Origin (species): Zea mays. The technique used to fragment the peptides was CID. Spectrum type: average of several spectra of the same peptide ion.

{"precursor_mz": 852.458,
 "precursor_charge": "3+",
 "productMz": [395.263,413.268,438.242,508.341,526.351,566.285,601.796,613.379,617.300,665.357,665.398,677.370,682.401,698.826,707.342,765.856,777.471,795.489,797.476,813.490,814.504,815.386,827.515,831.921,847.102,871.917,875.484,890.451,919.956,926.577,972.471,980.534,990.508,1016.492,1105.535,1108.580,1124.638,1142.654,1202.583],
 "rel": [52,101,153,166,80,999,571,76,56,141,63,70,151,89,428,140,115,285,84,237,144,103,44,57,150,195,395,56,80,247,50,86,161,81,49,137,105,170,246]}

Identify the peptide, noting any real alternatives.
VLLSISSLLTDPNPDDPLVPEIAH (0.99)

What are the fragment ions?
b4: 413.268
y8^2+: 438.242
b5-18: 508.341
b5: 526.351
y5: 566.285
y11^2+: 601.796
b6: 613.379
y6: 665.357
b7-18: 682.401
y13-17^2+: 698.826
y13^2+: 707.342
b8-18: 795.489
b8: 813.490
b8 13C: 814.504
y16^2+: 871.917
y8: 875.484
b9: 926.577
y9: 990.508
y10: 1105.535
b11-18: 1124.638
b11: 1142.654
y11: 1202.583

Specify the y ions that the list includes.
y5, y6, y8, y9, y10, y11, y13 and y16.